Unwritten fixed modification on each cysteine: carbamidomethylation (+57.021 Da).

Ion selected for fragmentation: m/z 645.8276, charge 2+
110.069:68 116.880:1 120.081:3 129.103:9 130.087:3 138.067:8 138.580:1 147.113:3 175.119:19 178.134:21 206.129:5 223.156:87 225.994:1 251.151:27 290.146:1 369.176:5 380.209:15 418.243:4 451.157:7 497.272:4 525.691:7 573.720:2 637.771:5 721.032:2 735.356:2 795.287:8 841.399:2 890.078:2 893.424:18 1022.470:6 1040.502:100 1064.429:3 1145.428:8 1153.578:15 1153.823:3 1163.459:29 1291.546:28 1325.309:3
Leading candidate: HIFGTSTEKDR, confident
Formula: C55H87N17O19; Calculated monoisotopic mass: 1289.6364 Da; Backbone bonds with an ion: 7 of 10; Protein: Dipeptidase (HMPREF9195_01926, A0AA87NL07); Protein positions: 237-247; Neutral mass: 1289.641 Da
Peak identities: 110.07 is H immonium | 120.08 is F immonium | 175.12 is y1 | 223.16 is a2 | 251.15 is b2 | 290.15 is y2 | 380.21 is b3-H2O | 418.24 is y3 | 735.36 is y6 | 893.42 is y8 | 1022.47 is y9-H2O | 1040.50 is y9 | 1153.58 is y10

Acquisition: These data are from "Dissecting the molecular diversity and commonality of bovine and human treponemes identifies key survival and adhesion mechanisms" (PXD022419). Conditions of this sample: material: cell pellet. Protease: trypsin. The spectra were recorded on Q Exactive.